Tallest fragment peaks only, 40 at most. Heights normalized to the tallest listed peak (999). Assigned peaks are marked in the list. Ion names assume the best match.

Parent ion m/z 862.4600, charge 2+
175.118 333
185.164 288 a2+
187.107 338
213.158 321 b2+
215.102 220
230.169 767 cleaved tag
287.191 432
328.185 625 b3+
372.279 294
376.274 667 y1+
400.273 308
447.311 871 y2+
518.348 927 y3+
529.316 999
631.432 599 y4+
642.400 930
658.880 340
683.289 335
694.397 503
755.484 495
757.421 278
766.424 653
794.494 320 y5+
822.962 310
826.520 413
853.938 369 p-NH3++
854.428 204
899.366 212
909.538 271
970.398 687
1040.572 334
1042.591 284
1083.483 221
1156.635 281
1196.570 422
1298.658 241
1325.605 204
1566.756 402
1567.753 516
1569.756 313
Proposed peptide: LVDVEEMNYLAAK(+229.16) (confidence 99%)
Modified residues: a TMT 6/10/11-plex tag on K13
Precursor mass error: -0.6 ppm
Intensity explained: 33%
Backbone bonds with an ion: 7 of 12
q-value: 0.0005
Species: Felis catus
Measured neutral mass: 1722.905 Da

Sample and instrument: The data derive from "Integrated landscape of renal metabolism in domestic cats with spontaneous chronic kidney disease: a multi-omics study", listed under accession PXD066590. The specimen is from Felis catus. The sample: material: kidney cortex. The protease used was trypsin. The experiment used Orbitrap Fusion Lumos as its mass spectrometer.